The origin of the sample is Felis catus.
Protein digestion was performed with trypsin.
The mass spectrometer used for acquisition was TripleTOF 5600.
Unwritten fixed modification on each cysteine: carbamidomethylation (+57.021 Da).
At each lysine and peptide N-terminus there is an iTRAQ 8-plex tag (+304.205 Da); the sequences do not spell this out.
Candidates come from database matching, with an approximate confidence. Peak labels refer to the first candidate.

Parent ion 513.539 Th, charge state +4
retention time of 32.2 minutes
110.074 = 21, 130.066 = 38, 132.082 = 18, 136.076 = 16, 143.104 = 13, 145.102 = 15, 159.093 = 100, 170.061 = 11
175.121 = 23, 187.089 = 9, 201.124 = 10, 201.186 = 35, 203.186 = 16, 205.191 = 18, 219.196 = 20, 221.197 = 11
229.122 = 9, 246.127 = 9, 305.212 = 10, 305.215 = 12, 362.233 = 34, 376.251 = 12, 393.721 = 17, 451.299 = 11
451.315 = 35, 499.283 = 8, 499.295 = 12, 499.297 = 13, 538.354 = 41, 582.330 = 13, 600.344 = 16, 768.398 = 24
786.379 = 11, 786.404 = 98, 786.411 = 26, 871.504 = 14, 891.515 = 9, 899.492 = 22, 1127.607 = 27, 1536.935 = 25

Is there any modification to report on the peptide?
None.

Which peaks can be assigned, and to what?
y1 (451.315) | y2 (538.354) | b1 (362.233) | b2 (499.295) | b3 (600.344) | b5 (786.404) | b6 (899.492) | b8 (1127.607) | b3-H2O (582.330) | b5-H2O (768.398) | int. LS (201.124) | H immonium (110.074) | W immonium (159.093) | intact tag (305.215)

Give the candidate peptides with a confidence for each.
GHTADLLDLSWSK (very high)

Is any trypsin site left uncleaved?
None were missed.